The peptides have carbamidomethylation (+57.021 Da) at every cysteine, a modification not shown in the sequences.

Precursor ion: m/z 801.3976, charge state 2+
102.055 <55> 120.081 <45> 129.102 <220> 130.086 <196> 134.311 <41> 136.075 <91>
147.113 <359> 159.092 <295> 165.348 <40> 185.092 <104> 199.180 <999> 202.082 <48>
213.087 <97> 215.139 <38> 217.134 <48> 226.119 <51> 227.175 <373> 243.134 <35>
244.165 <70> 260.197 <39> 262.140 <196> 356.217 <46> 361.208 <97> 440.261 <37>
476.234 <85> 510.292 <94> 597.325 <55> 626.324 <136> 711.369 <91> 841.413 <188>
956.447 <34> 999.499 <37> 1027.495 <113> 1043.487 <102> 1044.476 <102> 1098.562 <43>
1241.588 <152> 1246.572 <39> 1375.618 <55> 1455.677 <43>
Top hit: RSPVADSAGWVDVDK, confident
Formula: C69H108N20O24
Calculated mass: 1600.7845 Da
Mass error: -2.4 ppm
Protein match: Sulfide:quinone oxidoreductase, mitochondrial (Sqor, Q9R112)
Protein positions: 306-320
Species: Mus musculus
Order not shown by the fragments: R1-V4, A5-D6, S7-G9
What each peak is:
147.113,y1
159.092,W immonium
129.102,y1-H2O
262.140,y2
130.086,y1-NH3
841.413,b9
1241.588,b12
626.324,b6
1027.495,b10
361.208,y3
476.234,y4
1455.677,b14
440.261,b4
999.499,a10

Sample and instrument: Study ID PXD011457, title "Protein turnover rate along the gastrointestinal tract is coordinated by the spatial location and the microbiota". The sample was prepared from Mus musculus. Conditions of this sample: fraction: SAX fraction pH 3. The digesting enzyme was trypsin. Note that fragmentation was by HCD.